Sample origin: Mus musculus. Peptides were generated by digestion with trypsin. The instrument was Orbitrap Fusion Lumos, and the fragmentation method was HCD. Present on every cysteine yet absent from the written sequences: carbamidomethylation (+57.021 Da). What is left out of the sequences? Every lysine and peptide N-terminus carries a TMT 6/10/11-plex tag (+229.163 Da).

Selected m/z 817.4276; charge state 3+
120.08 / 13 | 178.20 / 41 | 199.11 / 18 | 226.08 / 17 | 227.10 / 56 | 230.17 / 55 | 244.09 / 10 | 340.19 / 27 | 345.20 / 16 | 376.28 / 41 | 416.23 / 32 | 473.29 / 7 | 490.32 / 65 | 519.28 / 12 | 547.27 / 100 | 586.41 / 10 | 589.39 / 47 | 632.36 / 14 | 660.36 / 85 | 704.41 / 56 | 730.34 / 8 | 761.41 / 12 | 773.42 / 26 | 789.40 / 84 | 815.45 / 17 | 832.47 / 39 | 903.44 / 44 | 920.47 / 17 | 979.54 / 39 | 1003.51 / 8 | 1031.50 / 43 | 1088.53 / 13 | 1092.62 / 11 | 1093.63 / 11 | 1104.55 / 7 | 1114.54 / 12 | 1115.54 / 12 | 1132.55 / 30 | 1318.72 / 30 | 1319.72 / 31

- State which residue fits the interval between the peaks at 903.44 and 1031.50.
  The observed gap, 128.06, agrees with the residue mass of glutamine (Q), 128.06.

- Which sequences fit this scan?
  DAMLENQTPELFQDVNK (confident)

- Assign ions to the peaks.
  m/z 547.27: b3
m/z 660.36: b4
m/z 789.40: b5
m/z 490.32: y2
m/z 227.10: internal-PE
m/z 704.41: y4
m/z 230.17: tag ion
m/z 589.39: y3
m/z 903.44: b6
m/z 1031.50: b7
m/z 376.28: y1
m/z 979.54: y6
m/z 832.47: y5
m/z 416.23: b2
m/z 1319.72: y9 isotope
m/z 1132.55: b8
m/z 1318.72: y9
m/z 340.19: internal-PEL
m/z 199.11: internal-TP
m/z 815.45: y5-NH3
m/z 226.08: internal-EN-H2O
m/z 345.20: b1
m/z 632.36: a4
m/z 120.08: imm(F)
m/z 1115.54: b8-H2O isotope
m/z 1114.54: b8-H2O
m/z 761.41: a5
m/z 519.28: a3
m/z 1093.63: y7 isotope
m/z 1092.62: y7
m/z 244.09: internal-EN
m/z 730.34: internal-PELFQD
m/z 1003.51: a7
m/z 1104.55: a8
m/z 473.29: y2-NH3

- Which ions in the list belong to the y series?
  y1, y2, y3, y4, y5, y6, y7 and y9.